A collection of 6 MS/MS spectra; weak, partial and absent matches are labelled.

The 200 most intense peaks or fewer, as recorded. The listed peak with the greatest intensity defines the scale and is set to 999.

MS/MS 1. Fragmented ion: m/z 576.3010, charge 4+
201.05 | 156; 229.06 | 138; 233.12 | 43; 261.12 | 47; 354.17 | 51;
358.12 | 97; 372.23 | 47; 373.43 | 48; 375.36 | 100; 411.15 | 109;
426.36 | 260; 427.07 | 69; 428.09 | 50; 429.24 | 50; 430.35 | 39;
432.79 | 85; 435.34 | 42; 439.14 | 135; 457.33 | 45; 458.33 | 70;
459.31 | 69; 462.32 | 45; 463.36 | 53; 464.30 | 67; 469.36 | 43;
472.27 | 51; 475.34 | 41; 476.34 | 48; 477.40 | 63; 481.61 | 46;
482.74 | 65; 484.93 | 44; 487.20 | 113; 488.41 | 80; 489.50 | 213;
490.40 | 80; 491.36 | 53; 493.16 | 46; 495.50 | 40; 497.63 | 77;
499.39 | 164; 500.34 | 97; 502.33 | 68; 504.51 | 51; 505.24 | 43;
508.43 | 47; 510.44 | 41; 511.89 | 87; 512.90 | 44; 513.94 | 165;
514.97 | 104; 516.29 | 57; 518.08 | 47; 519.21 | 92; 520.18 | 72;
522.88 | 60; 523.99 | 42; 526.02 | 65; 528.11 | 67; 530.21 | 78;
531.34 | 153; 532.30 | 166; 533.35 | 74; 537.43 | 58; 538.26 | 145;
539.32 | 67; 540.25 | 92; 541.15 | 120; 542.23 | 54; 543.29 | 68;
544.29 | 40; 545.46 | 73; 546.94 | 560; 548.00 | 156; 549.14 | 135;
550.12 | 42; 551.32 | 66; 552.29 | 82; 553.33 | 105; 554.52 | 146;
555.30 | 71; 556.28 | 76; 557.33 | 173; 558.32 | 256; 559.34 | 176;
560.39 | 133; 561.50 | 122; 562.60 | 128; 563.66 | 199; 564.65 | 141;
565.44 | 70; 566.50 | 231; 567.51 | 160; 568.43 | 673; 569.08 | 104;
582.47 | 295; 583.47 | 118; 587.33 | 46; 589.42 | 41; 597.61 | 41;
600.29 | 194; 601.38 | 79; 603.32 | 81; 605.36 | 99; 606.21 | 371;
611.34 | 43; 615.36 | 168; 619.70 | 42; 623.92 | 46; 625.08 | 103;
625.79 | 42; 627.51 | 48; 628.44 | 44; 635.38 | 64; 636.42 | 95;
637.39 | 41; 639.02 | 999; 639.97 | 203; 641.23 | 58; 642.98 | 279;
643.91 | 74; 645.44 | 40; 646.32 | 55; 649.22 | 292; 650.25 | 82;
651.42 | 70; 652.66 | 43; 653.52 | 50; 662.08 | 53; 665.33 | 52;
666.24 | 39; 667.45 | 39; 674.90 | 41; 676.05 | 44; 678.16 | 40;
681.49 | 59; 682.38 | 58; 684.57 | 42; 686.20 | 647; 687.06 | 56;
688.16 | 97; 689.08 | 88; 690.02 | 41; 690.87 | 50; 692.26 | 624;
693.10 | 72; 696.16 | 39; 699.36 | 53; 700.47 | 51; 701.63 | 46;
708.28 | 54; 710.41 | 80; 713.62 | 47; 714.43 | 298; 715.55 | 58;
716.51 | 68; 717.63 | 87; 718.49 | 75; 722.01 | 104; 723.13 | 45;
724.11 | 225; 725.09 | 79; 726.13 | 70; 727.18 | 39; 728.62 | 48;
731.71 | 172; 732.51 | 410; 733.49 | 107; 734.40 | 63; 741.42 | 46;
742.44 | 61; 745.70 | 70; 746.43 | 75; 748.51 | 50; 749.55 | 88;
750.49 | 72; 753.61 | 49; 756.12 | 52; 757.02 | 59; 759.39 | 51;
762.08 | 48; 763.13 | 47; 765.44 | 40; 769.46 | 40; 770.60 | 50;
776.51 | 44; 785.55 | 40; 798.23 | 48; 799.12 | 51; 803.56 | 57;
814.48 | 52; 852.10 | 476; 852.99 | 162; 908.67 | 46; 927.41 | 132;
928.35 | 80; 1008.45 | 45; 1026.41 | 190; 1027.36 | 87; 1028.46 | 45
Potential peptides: {"DLEEIPDN(+0.98)VIADLDIHPVKR": "fairly high"}
Formula: C101H164N26O35
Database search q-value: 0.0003
Interpreted peaks: 201.05 (a(2)), 229.06 (b(2)), 358.12 (b(3)), 487.20 (b(4)), 499.39 (y(4)), 546.94 (y(9) 2+), 568.43 (y(15) 3+), 582.47 (y(10) 2+), 600.29 (b(5)), 601.38 (b(5) M+1), 606.21 (y(16) 3+ or b(11) 2+), 636.42 (y(5)), 637.39 (y(5) M+1), 639.02 (y(11) 2+), 692.26 (y(18) 3+), 732.51 (y(6)-NH3), 733.49 (y(6)-NH3 M+1), 749.55 (y(6)), 852.10 (y(15) 2+), 927.41 (b(8)), 928.35 (b(8) M+1), 1026.41 (b(9)), 1027.36 (b(9) M+1)

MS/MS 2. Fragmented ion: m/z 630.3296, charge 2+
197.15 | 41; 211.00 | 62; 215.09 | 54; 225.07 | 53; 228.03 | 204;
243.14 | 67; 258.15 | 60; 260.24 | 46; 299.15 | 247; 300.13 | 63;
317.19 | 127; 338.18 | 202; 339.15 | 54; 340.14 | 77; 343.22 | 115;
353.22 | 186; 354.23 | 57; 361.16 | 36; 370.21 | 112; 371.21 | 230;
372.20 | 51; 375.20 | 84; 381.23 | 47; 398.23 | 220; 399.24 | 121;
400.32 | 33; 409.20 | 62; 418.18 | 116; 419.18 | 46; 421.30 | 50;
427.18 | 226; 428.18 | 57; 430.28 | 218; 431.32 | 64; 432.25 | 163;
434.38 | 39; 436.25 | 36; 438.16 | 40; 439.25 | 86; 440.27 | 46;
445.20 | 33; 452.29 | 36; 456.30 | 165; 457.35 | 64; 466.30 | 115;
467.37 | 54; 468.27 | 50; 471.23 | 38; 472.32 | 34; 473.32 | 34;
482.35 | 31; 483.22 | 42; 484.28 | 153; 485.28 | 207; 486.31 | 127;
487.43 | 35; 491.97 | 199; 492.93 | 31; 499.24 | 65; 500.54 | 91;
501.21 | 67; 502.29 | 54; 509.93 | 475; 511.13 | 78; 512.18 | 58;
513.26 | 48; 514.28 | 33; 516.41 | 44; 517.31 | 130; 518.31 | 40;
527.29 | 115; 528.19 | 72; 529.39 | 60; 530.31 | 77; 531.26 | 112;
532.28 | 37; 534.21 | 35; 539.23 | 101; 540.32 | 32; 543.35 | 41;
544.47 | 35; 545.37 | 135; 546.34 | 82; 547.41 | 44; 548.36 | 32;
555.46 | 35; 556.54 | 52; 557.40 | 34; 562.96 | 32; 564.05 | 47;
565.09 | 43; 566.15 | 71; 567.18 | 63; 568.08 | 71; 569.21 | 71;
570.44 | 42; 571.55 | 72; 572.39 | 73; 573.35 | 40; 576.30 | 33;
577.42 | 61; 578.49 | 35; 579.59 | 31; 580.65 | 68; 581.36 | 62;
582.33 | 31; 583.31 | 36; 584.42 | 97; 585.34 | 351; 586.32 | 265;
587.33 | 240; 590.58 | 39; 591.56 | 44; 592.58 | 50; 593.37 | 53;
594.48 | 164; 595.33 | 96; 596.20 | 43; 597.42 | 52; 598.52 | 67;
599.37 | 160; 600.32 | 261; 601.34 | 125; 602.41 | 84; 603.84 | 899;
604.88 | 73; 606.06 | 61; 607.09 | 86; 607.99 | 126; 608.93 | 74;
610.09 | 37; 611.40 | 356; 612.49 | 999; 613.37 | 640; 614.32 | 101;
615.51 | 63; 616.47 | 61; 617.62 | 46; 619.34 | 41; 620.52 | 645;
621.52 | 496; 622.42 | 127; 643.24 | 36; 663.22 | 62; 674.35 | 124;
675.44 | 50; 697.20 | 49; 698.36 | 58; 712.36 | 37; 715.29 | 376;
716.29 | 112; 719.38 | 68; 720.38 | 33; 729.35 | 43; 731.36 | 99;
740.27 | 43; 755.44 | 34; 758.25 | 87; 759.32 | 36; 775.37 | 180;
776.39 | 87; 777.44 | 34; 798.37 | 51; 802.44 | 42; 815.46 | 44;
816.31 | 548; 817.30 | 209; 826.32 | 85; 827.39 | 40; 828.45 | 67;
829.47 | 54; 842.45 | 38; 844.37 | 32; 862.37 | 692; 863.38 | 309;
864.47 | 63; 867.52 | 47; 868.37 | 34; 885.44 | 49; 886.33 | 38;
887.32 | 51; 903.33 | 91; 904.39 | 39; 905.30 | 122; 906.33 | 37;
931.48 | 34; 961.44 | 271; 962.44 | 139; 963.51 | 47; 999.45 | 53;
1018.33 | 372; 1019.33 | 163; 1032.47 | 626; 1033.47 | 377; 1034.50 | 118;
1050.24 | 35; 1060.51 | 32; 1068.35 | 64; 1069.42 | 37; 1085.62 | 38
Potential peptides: {"VQAVSTELGGE(+14.02)R": "fairly high"}
Formula: C52H90N16O20
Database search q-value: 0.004
Interpreted peaks: 228.03 (b(2)), 299.15 (b(3)), 370.21 (a(4)), 375.20 (y(3)), 381.23 (b(4)-NH3), 398.23 (b(4)), 432.25 (y(4)), 485.28 (b(5)), 527.29 (y(5)-H2O), 545.37 (y(5)), 569.21 (b(6)-NH3), 674.35 (y(6)), 675.44 (y(6) M+1), 715.29 (b(7)), 716.29 (b(7) M+1), 775.37 (y(7)), 776.39 (y(7) M+1), 828.45 (b(8)), 844.37 (y(8)-H2O), 862.37 (y(8)), 863.38 (y(8) M+1), 885.44 (b(9)), 961.44 (y(9)), 962.44 (y(9) M+1), 1032.47 (y(10)), 1033.47 (y(10) M+1)

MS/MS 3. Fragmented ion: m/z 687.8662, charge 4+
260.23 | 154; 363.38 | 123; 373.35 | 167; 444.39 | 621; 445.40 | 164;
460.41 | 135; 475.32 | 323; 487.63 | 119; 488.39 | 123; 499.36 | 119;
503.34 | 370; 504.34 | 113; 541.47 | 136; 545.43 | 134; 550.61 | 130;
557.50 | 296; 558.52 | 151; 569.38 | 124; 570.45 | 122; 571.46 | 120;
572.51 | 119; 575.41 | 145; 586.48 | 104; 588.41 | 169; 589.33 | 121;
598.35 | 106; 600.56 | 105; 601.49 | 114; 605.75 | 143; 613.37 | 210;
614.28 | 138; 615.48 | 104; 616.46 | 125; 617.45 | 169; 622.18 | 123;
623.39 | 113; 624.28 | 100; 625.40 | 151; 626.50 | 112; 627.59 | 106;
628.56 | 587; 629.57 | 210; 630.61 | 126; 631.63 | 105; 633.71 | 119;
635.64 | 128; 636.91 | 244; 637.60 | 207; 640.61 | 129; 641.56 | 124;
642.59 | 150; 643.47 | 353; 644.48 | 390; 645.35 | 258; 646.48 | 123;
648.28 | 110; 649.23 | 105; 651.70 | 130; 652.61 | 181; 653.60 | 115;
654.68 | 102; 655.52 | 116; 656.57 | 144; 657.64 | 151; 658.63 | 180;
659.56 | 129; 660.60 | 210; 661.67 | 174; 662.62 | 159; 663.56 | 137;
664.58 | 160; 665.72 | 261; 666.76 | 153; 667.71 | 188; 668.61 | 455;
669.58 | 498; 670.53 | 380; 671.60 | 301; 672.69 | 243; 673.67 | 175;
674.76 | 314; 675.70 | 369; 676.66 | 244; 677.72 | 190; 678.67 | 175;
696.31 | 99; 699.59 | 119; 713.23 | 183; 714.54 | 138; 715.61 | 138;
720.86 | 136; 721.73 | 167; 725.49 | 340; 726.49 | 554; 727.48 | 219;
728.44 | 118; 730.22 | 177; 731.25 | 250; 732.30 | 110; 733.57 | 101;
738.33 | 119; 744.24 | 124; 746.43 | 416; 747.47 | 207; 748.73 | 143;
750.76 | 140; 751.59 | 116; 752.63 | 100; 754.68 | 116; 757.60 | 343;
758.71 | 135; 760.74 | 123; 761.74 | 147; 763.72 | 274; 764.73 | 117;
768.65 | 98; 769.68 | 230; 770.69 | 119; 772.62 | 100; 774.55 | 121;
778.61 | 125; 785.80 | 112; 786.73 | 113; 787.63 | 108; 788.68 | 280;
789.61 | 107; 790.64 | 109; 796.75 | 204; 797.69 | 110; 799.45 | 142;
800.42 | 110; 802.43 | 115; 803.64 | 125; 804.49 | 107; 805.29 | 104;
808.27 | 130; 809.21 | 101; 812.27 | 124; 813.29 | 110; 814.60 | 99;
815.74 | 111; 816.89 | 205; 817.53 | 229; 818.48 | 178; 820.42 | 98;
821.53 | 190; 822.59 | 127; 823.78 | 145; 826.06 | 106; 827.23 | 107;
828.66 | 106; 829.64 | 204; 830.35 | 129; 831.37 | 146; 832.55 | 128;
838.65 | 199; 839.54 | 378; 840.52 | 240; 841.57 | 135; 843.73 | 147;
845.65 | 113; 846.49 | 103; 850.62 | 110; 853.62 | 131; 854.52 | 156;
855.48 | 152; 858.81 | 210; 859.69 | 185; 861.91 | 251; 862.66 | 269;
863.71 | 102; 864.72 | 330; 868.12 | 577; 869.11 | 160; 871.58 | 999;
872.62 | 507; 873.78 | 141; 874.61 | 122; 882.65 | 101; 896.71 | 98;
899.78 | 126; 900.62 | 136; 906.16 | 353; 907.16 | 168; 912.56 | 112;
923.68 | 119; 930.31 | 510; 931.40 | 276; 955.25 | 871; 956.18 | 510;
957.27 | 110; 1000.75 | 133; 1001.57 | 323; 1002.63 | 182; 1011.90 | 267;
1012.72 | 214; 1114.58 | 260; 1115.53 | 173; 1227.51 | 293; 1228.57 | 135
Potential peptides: {"NRLDNIIWFDHLSGEVIHQVVDK isolated at M+1": "medium", "N(+0.98)RLDNIIWFDHLSGEVIHQVVDK": "very low", "NRLDN(+0.98)IIWFDHLSGEVIHQVVDK": "very low"}
Either deamidation, or the instrument picked a heavier isotope.
Interpreted peaks for the leading candidate: 460.41 (y(4)), 499.36 (b(4)), 588.41 (y(5)), 613.37 (b(5)), 644.48 (b(10) 2+), 725.49 (y(6)), 726.49 (b(6)), 727.48 (b(6) M+1), 769.68 (b(12) 2+), 788.68 (y(14) 2+), 838.65 (y(7)), 839.54 (b(7)), 840.52 (b(7) M+1), 868.12 (b(22) 3+), 906.16 (b(15) 2+), 955.25 (y(16) 2+)

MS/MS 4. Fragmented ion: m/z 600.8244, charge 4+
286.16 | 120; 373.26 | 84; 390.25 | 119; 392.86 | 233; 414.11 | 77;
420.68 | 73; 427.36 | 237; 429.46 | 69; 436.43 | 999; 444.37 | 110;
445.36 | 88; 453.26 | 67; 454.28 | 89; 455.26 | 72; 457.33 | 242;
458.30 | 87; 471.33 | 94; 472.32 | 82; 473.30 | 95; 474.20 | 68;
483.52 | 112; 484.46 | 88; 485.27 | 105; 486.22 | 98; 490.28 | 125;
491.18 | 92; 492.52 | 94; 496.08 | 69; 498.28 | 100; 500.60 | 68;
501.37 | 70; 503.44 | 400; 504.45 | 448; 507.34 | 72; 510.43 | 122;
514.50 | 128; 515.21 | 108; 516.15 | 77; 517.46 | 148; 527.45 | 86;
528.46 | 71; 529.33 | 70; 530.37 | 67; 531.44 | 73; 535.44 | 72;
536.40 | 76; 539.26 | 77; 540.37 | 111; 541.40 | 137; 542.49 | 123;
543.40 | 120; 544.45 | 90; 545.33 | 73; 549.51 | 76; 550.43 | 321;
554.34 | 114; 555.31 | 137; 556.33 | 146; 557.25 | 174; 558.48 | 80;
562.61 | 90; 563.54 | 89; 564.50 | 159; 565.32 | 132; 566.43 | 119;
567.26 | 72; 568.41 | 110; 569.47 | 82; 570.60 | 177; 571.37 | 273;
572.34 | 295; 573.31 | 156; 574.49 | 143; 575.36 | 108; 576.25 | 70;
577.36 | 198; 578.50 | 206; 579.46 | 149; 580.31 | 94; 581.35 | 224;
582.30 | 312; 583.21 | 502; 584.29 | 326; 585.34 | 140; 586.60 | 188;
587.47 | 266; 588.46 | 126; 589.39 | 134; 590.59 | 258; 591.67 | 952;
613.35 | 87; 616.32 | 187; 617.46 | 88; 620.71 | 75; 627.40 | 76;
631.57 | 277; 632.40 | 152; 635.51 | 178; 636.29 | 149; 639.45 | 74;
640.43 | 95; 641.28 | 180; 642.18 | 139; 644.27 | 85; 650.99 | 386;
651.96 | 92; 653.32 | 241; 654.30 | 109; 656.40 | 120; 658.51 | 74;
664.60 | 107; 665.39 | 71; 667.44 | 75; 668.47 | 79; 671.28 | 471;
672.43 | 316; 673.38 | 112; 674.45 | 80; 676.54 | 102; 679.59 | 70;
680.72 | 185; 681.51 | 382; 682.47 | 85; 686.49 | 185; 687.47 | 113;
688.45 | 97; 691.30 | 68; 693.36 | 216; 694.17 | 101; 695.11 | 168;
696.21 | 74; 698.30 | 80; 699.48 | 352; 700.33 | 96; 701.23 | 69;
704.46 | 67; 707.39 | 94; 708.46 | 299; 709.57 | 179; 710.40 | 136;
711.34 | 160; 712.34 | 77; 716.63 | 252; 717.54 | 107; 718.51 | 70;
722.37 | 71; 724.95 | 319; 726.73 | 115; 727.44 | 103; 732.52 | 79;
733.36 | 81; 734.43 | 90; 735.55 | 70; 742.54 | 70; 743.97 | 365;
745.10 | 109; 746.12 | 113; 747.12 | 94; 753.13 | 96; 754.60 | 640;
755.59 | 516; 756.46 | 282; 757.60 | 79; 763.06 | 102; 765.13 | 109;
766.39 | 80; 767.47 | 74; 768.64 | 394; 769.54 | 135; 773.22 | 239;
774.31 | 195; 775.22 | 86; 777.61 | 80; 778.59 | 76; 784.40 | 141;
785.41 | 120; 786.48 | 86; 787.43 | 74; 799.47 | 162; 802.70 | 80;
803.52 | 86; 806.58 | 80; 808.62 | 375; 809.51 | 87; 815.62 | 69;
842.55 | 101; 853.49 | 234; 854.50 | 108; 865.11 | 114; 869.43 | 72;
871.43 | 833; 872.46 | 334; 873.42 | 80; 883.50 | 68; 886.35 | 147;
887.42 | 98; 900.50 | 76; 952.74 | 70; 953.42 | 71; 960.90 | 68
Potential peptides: {"VWQASVIEDATQSLPGTILAATK isolated at M+1": "high"}
Formula: C107H175N27O35
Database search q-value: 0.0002
Interpreted peaks: 286.16 (b(2)), 390.25 (y(4)), 414.11 (b(3)), 436.43 (y(9) 2+), 503.44 (y(5)), 572.34 (b(5)), 616.32 (y(6)), 617.46 (y(6) M+1), 650.99 (y(13) 2+), 671.28 (b(6)), 686.49 (y(14) 2+), 699.48 (b(13)-H2O 2+ or y(7)-H2O), 743.97 (y(15) 2+), 784.40 (b(7)), 808.62 (y(16) 2+), 865.11 (y(17) 2+), 871.43 (y(9)), 872.46 (y(9) M+1)

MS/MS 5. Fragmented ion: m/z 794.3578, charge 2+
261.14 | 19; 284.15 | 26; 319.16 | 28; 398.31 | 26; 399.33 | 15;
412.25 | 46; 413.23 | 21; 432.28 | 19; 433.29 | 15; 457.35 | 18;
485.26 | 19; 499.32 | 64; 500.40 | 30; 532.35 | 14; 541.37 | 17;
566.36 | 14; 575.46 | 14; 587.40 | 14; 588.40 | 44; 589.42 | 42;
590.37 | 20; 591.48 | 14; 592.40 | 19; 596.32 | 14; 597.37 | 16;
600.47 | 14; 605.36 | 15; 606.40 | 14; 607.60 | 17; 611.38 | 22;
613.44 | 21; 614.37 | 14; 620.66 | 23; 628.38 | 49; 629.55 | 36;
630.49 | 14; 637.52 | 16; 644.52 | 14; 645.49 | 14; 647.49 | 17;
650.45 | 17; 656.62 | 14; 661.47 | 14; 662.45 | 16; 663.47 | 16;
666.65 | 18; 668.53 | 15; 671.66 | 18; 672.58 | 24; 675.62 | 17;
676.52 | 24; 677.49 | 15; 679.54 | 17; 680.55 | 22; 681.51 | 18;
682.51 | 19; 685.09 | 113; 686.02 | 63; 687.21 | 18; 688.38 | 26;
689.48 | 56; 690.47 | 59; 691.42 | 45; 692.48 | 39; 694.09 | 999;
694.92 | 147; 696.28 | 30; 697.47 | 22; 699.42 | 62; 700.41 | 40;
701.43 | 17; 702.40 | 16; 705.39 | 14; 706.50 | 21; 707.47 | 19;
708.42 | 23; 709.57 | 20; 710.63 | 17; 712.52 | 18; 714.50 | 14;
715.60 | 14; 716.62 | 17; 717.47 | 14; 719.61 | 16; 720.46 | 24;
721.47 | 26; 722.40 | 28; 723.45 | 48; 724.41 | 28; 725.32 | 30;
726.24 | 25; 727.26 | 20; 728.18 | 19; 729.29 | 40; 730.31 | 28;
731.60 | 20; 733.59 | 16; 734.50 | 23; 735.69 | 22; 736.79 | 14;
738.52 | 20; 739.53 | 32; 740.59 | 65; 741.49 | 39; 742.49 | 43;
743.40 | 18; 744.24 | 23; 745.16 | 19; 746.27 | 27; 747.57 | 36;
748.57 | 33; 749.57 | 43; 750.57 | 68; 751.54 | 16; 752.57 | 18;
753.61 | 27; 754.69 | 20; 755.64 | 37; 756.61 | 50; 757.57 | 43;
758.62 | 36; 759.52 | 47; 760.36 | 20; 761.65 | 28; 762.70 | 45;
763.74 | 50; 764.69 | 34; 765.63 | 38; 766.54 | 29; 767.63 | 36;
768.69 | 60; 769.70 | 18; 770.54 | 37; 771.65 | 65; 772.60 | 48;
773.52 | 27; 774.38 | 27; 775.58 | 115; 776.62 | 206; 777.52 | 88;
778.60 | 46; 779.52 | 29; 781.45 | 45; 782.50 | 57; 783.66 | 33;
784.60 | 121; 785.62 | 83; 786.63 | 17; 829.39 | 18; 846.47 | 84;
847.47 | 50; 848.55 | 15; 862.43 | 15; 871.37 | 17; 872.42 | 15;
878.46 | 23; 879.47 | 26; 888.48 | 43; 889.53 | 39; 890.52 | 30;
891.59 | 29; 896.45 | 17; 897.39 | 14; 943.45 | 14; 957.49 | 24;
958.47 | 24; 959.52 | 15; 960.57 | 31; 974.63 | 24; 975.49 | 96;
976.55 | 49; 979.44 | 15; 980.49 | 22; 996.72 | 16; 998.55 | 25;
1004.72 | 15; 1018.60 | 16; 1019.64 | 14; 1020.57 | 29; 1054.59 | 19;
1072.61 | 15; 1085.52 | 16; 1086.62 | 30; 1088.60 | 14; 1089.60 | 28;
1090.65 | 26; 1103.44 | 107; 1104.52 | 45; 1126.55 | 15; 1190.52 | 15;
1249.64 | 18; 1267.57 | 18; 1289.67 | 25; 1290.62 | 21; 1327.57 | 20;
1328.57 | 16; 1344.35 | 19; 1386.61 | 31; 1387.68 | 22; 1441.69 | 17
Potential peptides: {"SNPWQQ(+0.98)FAETHNK": "fairly high", "SNPWQ(+0.98)QFAETHNK": "very low"}
Localization is not certain.
Formula: C70H98N20O23
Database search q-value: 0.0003
Interpreted peaks for the leading candidate: 398.31 (y(3)), 499.32 (y(4)), 628.38 (y(5)), 685.09 (y(11)-H2O 2+), 694.09 (y(11) 2+), 699.42 (y(6)), 725.32 (b(6)-NH3), 846.47 (y(7)), 847.47 (y(7) M+1), 957.49 (y(8)-H2O), 958.47 (y(8)-NH3), 959.52 (y(8)-NH3 M+1), 960.57 (b(8)), 975.49 (y(8)), 976.55 (y(8) M+1), 1089.60 (b(9)), 1103.44 (y(9)), 1104.52 (y(9) M+1), 1289.67 (y(10)), 1290.62 (y(10) M+1), 1327.57 (b(11)), 1328.57 (b(11) M+1), 1386.61 (y(11)), 1387.68 (y(11) M+1)

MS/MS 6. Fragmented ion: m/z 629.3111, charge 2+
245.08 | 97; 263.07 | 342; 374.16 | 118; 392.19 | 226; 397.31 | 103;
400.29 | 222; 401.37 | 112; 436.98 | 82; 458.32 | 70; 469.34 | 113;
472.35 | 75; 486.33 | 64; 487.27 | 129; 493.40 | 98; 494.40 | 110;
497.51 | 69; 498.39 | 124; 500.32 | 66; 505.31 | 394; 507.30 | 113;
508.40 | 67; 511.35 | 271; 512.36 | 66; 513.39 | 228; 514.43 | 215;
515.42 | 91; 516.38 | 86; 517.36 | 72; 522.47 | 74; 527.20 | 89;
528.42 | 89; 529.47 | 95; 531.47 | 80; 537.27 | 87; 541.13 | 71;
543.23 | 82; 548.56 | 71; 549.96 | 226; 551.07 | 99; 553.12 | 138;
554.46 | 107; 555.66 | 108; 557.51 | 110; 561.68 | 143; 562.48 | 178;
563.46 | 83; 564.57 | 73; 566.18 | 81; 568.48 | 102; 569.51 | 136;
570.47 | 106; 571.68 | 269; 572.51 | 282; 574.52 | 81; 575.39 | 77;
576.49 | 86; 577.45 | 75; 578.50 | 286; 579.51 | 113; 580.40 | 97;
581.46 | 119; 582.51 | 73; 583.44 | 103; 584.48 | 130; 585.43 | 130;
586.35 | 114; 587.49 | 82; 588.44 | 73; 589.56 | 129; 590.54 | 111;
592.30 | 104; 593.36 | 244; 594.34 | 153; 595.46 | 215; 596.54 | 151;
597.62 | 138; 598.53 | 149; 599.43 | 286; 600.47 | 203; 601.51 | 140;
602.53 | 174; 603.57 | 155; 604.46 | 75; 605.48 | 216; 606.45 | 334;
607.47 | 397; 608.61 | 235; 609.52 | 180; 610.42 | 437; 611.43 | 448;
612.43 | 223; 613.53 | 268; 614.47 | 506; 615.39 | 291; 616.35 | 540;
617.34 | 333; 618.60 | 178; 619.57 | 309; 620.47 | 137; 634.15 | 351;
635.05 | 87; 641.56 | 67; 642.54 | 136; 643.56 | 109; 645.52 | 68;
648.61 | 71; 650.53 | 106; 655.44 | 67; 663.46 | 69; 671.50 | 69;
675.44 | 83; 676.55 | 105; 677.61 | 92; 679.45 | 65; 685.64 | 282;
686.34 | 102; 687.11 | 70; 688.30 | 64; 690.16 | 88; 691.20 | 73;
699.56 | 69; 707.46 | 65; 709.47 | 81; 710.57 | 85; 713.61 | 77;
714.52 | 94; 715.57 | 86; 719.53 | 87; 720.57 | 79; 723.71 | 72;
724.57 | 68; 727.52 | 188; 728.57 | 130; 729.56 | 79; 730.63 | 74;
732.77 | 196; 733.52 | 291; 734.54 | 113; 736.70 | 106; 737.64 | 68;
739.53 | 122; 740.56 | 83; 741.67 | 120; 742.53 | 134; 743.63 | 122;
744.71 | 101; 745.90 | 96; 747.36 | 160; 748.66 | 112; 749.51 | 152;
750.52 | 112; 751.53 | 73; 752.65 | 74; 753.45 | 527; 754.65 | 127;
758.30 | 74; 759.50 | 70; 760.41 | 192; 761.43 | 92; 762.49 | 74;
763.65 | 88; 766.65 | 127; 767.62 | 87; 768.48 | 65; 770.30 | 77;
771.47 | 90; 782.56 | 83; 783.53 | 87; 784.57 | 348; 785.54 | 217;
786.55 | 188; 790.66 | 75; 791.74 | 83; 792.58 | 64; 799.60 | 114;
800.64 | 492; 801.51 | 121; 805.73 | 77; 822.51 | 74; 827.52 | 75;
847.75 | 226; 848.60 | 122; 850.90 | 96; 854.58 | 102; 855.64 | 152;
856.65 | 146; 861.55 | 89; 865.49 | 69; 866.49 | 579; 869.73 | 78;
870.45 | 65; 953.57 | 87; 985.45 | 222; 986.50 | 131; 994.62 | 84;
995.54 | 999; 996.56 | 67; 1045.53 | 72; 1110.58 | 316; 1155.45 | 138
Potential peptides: {"(+26.02)-SLGINIELEDE": "medium"}
Interpreted peaks: 263.07 (y(2)), 374.16 (y(3)-H2O), 392.19 (y(3)), 397.31 (b(4)), 505.31 (y(4)), 511.35 (b(5)), 512.36 (b(5) M+1), 634.15 (y(5)), 635.05 (y(5) M+1), 747.36 (y(6)), 753.45 (b(7)), 866.49 (b(8)), 995.54 (b(9)), 996.56 (b(9) M+1), 1110.58 (b(10))

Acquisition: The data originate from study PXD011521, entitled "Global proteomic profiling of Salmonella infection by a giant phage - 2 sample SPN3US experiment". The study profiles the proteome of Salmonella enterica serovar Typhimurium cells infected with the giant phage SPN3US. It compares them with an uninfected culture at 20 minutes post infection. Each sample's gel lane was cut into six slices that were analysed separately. Digestion of the proteins employed trypsin. Mass spectrometer used: LTQ Orbitrap Velos. Fragment tolerance: 0.5 m/z.